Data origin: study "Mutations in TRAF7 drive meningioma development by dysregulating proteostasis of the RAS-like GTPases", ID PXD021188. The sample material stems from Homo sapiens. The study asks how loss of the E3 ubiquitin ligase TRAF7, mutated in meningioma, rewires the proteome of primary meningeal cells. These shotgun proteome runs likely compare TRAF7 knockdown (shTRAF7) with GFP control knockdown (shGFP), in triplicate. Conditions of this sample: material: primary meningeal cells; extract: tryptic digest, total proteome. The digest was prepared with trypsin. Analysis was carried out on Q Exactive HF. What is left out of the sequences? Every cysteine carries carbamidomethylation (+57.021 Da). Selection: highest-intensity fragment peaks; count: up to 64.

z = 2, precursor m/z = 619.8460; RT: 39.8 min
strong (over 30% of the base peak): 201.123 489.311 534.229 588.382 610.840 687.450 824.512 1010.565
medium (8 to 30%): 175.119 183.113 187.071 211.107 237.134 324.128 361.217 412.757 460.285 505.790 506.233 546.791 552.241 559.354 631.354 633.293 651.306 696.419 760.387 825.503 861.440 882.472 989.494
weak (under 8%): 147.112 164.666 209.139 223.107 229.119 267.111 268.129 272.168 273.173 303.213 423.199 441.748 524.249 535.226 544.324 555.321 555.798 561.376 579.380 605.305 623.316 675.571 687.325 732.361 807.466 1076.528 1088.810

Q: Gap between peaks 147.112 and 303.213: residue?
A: The gap equals 156.101 and corresponds to arginine (R), which has a residue mass of 156.101.

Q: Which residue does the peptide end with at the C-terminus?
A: K, lysine.

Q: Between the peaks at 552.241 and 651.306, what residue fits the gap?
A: It works out to 99.065, which fits valine (V) (residue mass 99.068).

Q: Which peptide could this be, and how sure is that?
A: EVGEHVVSVRK
Confidence: confident

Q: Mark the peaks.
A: y1 at 147.11, int(GE) at 187.07, a2 at 201.12, int(HV-CO) at 209.14, b2-H2O at 211.11, b2 at 229.12, int(HV) at 237.13, b3-H2O at 268.13, y2 at 303.21, int(GEH) at 324.13, y7++ at 412.76, int(VGEH) at 423.20, y4 at 489.31, y9++ at 505.79, b5-H2O at 534.23, b10++ at 546.79, b5 at 552.24, y10++ at 555.32, y5 at 588.38, precursor-H2O++ at 610.84, a6 at 623.32, b6-H2O at 633.29, b6 at 651.31, y6 at 687.45, b7-H2O at 732.36, y7 at 824.51, y9 at 1010.57